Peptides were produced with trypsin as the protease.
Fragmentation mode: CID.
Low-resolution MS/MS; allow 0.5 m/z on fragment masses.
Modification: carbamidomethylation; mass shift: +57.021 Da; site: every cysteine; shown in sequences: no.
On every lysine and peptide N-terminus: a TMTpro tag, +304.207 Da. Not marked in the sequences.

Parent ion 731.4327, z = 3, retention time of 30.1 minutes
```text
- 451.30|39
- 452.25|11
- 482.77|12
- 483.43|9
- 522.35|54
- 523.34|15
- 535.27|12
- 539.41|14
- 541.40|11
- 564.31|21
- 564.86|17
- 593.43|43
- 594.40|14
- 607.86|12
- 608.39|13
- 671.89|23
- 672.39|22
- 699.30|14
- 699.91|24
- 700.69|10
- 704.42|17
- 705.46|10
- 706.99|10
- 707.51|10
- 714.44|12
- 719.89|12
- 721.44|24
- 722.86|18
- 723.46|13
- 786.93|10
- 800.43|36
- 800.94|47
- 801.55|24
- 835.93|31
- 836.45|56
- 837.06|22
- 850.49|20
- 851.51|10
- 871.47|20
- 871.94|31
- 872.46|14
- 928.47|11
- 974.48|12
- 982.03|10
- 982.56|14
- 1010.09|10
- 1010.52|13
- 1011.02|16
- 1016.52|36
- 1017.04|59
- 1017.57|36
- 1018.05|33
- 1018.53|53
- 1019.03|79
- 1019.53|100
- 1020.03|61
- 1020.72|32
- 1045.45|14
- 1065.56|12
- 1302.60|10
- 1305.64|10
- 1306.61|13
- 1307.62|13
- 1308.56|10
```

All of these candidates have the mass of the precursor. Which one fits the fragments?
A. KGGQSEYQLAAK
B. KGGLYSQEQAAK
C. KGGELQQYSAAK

Choose B, KGGLYSQEQAAK.

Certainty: almost certain, 99%
Fragment assignments: y1 451.30 | y1 iso1 452.25 | b4++ 482.77 | y2 522.35 | y2 iso1 523.34 | b5++ 564.31 | y3 593.43 | y3 iso1 594.40 | b6++ 607.86 | b7++ 672.39 | y10++ 699.91 | y4-NH3 704.42 | y4-NH3 iso1 705.46 | y4 721.44 | b9++ 800.94 | b10++ 836.45 | y5 850.49 | b11++ 871.94 | y7 1065.56